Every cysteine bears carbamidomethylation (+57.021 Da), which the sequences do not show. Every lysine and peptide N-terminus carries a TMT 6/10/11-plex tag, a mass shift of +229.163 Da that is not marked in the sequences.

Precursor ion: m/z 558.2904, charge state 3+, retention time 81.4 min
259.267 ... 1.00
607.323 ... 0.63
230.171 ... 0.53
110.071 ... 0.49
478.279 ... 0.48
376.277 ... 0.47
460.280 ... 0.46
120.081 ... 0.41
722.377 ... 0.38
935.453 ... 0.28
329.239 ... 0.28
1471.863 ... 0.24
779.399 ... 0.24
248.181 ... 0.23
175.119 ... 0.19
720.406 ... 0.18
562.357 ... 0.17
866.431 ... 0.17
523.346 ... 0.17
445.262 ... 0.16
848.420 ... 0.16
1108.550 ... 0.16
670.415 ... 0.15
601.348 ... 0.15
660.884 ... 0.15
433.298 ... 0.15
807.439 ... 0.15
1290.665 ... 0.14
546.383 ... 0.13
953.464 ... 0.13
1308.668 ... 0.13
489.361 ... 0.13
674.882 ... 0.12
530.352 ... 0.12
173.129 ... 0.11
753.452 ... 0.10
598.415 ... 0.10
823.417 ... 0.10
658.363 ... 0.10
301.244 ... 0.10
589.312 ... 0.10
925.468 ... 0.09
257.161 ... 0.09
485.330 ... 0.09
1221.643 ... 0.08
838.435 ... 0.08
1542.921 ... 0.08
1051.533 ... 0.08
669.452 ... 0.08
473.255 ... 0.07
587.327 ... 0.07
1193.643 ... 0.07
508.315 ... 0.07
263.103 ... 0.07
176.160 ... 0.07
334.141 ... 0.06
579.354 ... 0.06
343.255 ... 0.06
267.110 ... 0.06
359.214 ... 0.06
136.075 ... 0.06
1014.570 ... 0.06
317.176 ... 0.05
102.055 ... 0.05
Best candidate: VMFDGSSIEGFVR 99%
Chemical formula: C72[13C]4H118N17[15N]O22S
Error: +0.0 ppm
Explained intensity: 46%
Bonds covered: 9 of 12
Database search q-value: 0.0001
Source protein: Glutamine synthetase (glnA, P12425)
Taxon: Bacillus subtilis
Neutral mass: 1671.849 Da
Residues the ladder does not order: F3-D4, G10-V12
Ions assigned: Imm-E 102.055, Imm-F 120.081, y1 175.119, whole tag 230.171, y2-NH3 257.161, a1 301.244, b1 329.239, internal EGF 334.141, b2 460.280, y4 478.279, a3 579.354, y5-H2O 589.312, y5 607.323, y6 720.406, b4 722.377, b5 779.399, y7 807.439, a6 838.435, b6-H2O 848.420, b6 866.431, a7 925.468, b7-H2O 935.453, b7 953.464
Likely also present: LAALASEEVWK, 3+, precursor 559.00. Ions: y1 376.277, b3 485.330, y2 562.357, b4 598.415, b5 669.452, b8 1014.570

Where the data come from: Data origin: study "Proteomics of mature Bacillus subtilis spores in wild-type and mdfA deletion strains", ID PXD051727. Source organism: Bacillus subtilis PY79. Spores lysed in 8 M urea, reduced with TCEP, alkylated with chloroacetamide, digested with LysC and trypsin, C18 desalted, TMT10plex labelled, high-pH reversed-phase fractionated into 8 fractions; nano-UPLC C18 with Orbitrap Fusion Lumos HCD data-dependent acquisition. Sample details: strain: PY79; material: mature spores; extract: high pH reversed-phase peptide fraction; fraction: 5. Enzyme: trypsin.